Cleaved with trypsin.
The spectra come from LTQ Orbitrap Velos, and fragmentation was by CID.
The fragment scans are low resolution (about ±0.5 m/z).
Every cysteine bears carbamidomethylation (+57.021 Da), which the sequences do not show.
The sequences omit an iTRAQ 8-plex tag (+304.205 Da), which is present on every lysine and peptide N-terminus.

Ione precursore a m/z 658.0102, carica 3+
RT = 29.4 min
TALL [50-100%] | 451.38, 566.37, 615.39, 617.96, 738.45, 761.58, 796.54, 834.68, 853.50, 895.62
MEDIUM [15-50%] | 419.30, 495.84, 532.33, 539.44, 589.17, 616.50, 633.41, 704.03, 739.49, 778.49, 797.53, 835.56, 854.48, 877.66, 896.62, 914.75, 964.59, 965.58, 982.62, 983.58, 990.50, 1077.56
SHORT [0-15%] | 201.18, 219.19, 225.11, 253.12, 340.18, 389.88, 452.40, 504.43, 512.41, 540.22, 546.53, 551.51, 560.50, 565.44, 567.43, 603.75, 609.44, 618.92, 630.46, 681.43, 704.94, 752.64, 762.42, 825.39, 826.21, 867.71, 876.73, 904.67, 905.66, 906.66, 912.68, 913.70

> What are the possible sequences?
NLTYVSHDGDDK - confident, 99%

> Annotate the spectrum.
419.30 -> b1, 451.38 -> y1, 452.40 -> y1 iso1, 495.84 -> y6²⁺, 504.43 -> a2, 532.33 -> b2, 539.44 -> y7²⁺, 551.51 -> b7-H2O²⁺, 560.50 -> b7²⁺, 566.37 -> y2, 567.43 -> y2 iso1, 589.17 -> y8²⁺, 615.39 -> b3-H2O, 616.50 -> b3-H2O iso1, 617.96 -> b8²⁺, 633.41 -> b3, 681.43 -> y3, 704.03 -> b10²⁺, 738.45 -> y4, 739.49 -> y4 iso1, 761.58 -> b11²⁺, 778.49 -> b4-H2O, 796.54 -> b4, 797.53 -> b4 iso1, 853.50 -> y5, 854.48 -> y5 iso1, 895.62 -> b5, 896.62 -> b5 iso1, 964.59 -> b6-H2O, 965.58 -> b6-H2O iso1, 982.62 -> b6, 983.58 -> b6 iso1, 990.50 -> y6, 1077.56 -> y7

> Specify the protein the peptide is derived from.
Threonine--tRNA ligase 1, cytoplasmic (Tars1, Q5XHY5, Rattus norvegicus), residues 544 to 555; number of other genes with the same peptide: 1.